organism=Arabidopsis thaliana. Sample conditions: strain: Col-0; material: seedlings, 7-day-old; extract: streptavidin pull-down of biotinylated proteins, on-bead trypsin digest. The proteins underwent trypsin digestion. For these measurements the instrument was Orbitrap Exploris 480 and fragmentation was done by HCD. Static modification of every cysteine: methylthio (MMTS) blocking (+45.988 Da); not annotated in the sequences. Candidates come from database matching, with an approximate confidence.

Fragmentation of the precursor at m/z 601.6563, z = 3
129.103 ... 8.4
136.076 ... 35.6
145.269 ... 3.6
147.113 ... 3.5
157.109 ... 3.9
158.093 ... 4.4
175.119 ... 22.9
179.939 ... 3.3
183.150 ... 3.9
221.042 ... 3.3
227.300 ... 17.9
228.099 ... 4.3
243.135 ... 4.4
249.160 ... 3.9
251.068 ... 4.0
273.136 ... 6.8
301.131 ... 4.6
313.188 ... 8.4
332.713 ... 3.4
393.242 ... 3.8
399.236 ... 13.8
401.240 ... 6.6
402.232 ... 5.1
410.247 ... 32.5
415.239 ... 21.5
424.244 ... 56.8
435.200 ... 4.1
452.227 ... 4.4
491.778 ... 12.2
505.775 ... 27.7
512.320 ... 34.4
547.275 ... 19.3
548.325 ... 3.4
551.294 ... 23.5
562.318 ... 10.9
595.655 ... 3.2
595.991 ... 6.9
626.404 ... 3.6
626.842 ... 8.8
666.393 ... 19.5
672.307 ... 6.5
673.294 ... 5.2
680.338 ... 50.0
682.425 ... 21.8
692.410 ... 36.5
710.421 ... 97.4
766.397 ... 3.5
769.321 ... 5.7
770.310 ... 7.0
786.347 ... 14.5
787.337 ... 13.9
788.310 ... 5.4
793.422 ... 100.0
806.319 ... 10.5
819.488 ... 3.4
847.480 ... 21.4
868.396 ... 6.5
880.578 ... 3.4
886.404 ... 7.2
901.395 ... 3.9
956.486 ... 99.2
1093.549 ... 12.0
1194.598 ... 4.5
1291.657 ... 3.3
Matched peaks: 175.119 (y_1+); 452.227 (y_3+); 551.294 (y_4+); 680.338 (y_5+); 793.422 (y_6+); 956.486 (y_7+); 1093.549 (y_8+); 547.275 (y_8++); 1194.598 (y_9+); 1291.657 (y_10+); 399.236 (b_3+); 512.320 (b_4+); 710.421 (b_6+); 847.480 (b_7+); 424.244 (b_7++); 505.775 (b_8++); 562.318 (b_9++); 626.842 (b_10++); 157.109 (y_1-H2O+); 158.093 (y_1-NH3+); 435.200 (y_3-NH3+); 692.410 (b_6-H2O+); 415.239 (b_7-H2O++); 682.425 (a_6+); 819.488 (a_7+); 595.655 (prec-H2O+++); 243.135 (internal IE); 273.136 (internal HY-CO); 301.131 (internal HY); 136.076 (Imm-Y); 595.991 (prec-H2O+++ iso1)
Sequences that fit:
1. RIELPTHYLEVNYR: confident, 99%
Molecular formula: C82H127N23O23
Precursor error: -0.2 ppm
Intensity explained: 76%
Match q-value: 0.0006
Species: Arabidopsis thaliana
Measured neutral mass: 1801.947 Da